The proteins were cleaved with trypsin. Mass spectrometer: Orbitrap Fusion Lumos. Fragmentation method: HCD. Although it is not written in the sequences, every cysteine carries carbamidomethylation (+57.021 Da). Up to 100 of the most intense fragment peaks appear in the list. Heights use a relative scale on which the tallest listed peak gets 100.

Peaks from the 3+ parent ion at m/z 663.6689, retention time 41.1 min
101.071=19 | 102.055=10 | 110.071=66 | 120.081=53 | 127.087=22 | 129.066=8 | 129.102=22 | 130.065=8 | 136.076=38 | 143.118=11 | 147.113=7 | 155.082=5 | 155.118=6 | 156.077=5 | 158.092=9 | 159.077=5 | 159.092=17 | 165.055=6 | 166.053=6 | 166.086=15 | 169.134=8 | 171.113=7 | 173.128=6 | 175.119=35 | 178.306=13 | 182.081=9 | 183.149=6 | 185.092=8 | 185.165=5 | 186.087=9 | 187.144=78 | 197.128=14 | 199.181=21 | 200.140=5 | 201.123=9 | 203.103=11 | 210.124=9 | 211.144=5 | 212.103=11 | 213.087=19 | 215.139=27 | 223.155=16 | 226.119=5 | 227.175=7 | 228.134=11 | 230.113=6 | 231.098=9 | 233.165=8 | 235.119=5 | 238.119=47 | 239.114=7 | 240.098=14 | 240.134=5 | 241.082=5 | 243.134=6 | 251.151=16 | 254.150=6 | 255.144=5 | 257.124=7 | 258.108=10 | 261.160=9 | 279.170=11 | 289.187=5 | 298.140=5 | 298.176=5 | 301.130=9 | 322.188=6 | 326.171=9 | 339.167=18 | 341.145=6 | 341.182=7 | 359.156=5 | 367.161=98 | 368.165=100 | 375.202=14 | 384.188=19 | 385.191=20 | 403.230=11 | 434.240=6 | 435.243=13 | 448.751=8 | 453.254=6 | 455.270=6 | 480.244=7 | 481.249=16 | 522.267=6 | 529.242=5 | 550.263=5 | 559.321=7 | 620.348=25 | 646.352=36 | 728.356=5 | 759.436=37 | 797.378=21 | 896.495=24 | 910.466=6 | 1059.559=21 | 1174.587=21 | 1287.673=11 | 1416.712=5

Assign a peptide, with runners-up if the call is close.
#1 TLTEQEIDYHLSAIAER (secure, 99%)

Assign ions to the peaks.
imm Q	101.071
imm E	102.055
imm H	110.071
imm Y	136.076
y(1)-NH3	158.092
y(1)	175.119
a(2)	187.144
b(2)-H2O	197.128
b(2)	215.139
b(3)-H2O	298.176
int(TEQ-H2O)	341.145
int(TEQ)	359.156
y(3)	375.202
y(8)^2+	448.751
int(IDYH)	529.242
y(5)	559.321
y(6)	646.352
y(7)	759.436
y(8)	896.495
y(9)	1059.559
y(10)	1174.587
y(11)	1287.673
y(12)	1416.712

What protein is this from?
Proteasome subunit alpha type (O3P69_001836, A0AAW0V037), residues 229 to 245.